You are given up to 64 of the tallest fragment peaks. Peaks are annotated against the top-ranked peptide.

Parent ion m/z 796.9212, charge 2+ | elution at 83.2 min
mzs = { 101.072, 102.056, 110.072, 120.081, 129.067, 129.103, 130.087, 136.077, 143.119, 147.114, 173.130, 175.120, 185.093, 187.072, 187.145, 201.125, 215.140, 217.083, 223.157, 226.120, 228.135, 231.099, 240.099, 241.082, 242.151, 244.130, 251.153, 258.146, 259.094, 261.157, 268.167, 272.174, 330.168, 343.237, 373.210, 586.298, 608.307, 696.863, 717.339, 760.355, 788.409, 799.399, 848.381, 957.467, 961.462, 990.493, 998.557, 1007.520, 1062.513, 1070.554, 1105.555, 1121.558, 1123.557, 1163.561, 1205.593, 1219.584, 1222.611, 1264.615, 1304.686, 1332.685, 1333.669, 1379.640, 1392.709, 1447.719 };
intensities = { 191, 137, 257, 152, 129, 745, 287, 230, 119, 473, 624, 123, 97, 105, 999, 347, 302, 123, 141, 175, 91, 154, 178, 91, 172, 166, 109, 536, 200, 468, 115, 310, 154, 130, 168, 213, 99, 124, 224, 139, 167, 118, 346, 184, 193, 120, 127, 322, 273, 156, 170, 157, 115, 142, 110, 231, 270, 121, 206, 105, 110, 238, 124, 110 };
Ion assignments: 147.114 y1, 261.157 y2, 1007.520 y9, 1121.558 y10, 1222.611 y11, 1392.709 y13, 696.863 y13(2+), 201.125 b2, 258.146 b3, 1105.555 b11, 1332.685 b13, 129.103 y1-H2O, 130.087 y1-NH3, 244.130 y2-NH3, 990.493 y9-NH3, 1205.593 y11-NH3, 173.130 a2, 1304.686 a13, 788.409 prec-NH3(2+)
Leading candidate: SLGLTNPGTIENLNK plus a sodium ion in place of a proton (+21.982 Da), site not determined (90%)
Protein: Translocase of outer membrane 40 kDa subunit (TOM40, Q5AH14) | Location: 58-72 | Observed mass: 1591.828 Da

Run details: Taxon: Candida albicans. Conditions of this sample: material: isolated mitochondria; extract: FASP trypsin digest. Digestion was done with trypsin. Acquisition details: instrument LTQ Orbitrap Elite, fragmentation HCD.